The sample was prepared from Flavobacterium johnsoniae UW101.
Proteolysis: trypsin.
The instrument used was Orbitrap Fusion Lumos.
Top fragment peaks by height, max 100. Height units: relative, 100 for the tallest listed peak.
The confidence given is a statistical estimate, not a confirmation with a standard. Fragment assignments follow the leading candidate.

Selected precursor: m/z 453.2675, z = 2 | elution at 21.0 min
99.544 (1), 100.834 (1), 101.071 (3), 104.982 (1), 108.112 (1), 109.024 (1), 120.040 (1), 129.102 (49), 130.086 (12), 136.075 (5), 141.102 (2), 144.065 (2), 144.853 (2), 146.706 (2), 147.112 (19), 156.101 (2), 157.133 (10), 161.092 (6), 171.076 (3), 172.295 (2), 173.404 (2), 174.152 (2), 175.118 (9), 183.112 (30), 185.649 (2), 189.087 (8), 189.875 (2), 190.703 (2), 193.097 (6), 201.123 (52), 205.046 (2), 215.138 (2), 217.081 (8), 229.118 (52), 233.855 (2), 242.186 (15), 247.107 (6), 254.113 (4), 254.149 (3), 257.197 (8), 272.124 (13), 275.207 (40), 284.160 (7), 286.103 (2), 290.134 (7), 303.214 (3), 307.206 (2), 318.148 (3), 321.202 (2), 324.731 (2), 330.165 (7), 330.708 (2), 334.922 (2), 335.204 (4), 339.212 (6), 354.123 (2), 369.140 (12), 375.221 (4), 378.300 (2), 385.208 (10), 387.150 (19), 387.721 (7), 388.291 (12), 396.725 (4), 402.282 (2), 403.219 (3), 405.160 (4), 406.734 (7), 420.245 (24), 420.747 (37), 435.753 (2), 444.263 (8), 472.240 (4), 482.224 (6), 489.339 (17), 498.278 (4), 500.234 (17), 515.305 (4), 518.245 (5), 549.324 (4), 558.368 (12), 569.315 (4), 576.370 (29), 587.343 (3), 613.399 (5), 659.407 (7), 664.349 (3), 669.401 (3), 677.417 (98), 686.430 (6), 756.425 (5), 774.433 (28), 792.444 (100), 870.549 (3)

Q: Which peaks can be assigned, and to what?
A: 147.112 [y1] | 275.207 [y2] | 388.291 [y3] | 489.339 [y4] | 576.370 [y5] | 677.417 [y6] | 339.212 [y6^2+] | 792.444 [y7] | 396.725 [y7^2+] | 229.118 [b2] | 330.165 [b3] | 518.245 [b5] | 129.102 [y1-H2O] | 130.086 [y1-NH3] | 257.197 [y2-H2O] | 659.407 [y6-H2O] | 774.433 [y7-H2O] | 387.721 [y7-H2O^2+] | 500.234 [b5-H2O] | 201.123 [a2] | 444.263 [p-H2O^2+] | 161.092 [internal-TS-CO] | 171.076 [internal-TS-H2O] | 189.087 [internal-TS] | 215.138 [internal-TI] | 217.081 [internal-DT] | 242.186 [internal-IK] | 272.124 [internal-TST-H2O] | 290.134 [internal-TST] | 403.219 [internal-TSTI] | 405.160 [internal-DTST]

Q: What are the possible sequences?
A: LDTSTIKK (confidence 99%)

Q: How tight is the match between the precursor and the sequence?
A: The expected m/z is 453.2687, making the error -2.8 ppm.

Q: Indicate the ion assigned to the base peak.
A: The signal at m/z 792.444 corresponds to y7, namely the last 7 residues (DTSTIKK), charge 1+.

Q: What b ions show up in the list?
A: b2, b3 and b5.

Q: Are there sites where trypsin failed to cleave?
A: Number missed: 1, directly after K7.